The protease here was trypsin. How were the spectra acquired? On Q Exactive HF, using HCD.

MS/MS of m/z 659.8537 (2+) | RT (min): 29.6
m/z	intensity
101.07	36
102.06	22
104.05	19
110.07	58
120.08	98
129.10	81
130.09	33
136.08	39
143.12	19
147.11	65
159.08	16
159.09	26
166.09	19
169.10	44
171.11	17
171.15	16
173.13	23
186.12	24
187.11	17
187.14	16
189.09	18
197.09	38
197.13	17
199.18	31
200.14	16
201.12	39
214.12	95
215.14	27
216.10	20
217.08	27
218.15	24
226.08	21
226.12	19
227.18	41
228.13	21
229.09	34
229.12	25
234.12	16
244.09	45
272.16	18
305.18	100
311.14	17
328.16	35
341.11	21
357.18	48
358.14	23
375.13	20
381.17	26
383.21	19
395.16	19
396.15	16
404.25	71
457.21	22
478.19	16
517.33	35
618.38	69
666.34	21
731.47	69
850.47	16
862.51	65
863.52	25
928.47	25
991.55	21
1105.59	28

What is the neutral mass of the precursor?
(m/z − 1.00728) × 2 = 1317.693 Da.

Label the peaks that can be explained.
147.11: y1 +K; 218.15: y2 +A; 305.18: y3 +S; 404.25: y4 +V; 517.33: y5 +I; 618.38: y6 +T; 731.47: y7 +L; 862.51: y8 +M; 991.55: y9 +E; 1105.59: y10 +N; 214.12: b2 +VN; 328.16: b3 +N; 457.21: b4 +E; 129.10: y1-18; 130.09: y1-17; 200.14: y2-18; 201.12: y2-17; 197.09: b2-17; 311.14: b3-17; 186.12: a2; 159.08: int(SA); 169.10: int(VS-18); 187.11: int(VS); 187.14: int(LT-28); 197.13: int(LT-18); 215.14: int(LT); 216.10: int(NE-28); 226.08: int(NE-18); 229.09: int(NN); 244.09: int(NE); 358.14: int(NNE); 375.13: int(NEM); 102.06: E immonium; 104.05: M immonium

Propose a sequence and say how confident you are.
VNNEMLTIVSAK
Chance of being right: 99%

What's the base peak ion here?
The annotation at m/z 305.18 is y3, which stands for the last 3 residues (SAK), charge 1+.